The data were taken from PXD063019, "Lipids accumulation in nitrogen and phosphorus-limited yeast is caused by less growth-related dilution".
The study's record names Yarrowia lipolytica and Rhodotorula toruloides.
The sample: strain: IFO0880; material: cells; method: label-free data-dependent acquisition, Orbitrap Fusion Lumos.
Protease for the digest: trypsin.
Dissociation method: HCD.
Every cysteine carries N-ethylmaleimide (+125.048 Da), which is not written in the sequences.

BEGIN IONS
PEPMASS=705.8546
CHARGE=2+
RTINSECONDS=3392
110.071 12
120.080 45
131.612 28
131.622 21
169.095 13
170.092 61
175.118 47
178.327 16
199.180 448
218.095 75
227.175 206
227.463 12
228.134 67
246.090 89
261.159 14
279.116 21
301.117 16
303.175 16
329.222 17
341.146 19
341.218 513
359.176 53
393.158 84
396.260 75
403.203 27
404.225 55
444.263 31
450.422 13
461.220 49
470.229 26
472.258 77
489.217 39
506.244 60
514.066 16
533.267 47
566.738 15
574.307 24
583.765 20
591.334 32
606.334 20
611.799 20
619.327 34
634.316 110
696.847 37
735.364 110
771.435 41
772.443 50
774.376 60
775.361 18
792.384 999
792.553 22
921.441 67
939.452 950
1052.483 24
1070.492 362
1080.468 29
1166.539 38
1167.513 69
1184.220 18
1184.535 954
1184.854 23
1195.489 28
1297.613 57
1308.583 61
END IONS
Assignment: IINMFGTTETQR (99%)
Modified residues: none
Monoisotopic mass: 1409.6973 Da
Explained intensity: 88%
Bonds covered: 11 of 11
Measured neutral mass: 1409.695 Da
Fragment matches:
175.118 y1
303.175 y2
404.225 y3
533.267 y4
634.316 y5
735.364 y6
792.384 y7
939.452 y8
470.229 y8^2+
1070.492 y9
1184.535 y10
1297.613 y11
227.175 b2
341.218 b3
472.258 b4
619.327 b5
359.176 y6-18^2+
774.376 y7-18
775.361 y7-17
921.441 y8-18
461.220 y8-18^2+
1052.483 y9-18
1167.513 y10-17
583.765 y10-18^2+
199.180 a2
444.263 a4
591.334 a5
696.847 parent-18^2+
218.095 internal NM-28
228.134 internal IN
246.090 internal NM
279.116 internal MF
393.158 internal NMF
506.244 internal INMF
120.080 imm F